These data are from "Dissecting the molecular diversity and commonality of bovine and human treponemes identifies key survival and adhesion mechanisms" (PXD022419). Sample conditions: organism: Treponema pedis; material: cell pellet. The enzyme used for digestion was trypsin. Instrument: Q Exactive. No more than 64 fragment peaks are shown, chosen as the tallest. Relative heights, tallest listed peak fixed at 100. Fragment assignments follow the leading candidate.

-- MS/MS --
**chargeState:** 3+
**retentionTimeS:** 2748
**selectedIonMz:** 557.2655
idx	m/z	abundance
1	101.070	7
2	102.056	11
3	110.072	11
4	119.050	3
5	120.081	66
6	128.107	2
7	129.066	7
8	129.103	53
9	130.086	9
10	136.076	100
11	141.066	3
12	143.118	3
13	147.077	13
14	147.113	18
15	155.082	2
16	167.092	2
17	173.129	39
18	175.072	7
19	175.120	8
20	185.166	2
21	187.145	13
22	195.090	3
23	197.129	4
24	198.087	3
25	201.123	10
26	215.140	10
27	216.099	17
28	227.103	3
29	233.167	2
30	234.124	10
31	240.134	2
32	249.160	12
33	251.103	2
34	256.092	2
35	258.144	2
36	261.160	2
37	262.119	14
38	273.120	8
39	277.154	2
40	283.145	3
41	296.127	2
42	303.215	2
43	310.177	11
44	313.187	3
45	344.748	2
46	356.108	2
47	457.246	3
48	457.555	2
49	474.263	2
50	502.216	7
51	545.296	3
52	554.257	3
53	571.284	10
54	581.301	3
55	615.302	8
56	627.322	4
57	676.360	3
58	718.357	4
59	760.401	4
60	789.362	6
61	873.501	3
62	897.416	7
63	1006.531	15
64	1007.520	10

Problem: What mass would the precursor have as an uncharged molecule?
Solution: The calculation (m/z − 1.00728) × 3 returns 1668.775 Da.

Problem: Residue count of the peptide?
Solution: 13 residues in total.

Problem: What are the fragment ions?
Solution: y_1 +K at 147.11; y_2 +Y at 310.18; y_3 +F at 457.25; y_4 +N at 571.28; y_5 +F at 718.36; b_2 +SS at 175.07; b_5 +LKE at 545.30; b_7 +ED at 789.36; y_1-H2O at 129.10; y_1-NH3 at 130.09; y_4-NH3 at 554.26; a_2 at 147.08; internal-SL-CO at 173.13; internal-SL at 201.12; internal-FN-CO at 234.12; internal-KE-H2O at 240.13; internal-KE at 258.14; internal-FN at 262.12; internal-KEED at 502.22; E immonium at 102.06; F immonium at 120.08; Y immonium at 136.08

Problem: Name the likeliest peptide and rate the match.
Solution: SSLKEEDYFNFYK
Assignment confidence: very strong, 99%

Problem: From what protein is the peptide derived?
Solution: Chaperone protein HtpG (htpG, S6A2X0, Treponema pedis), residues 242 to 254.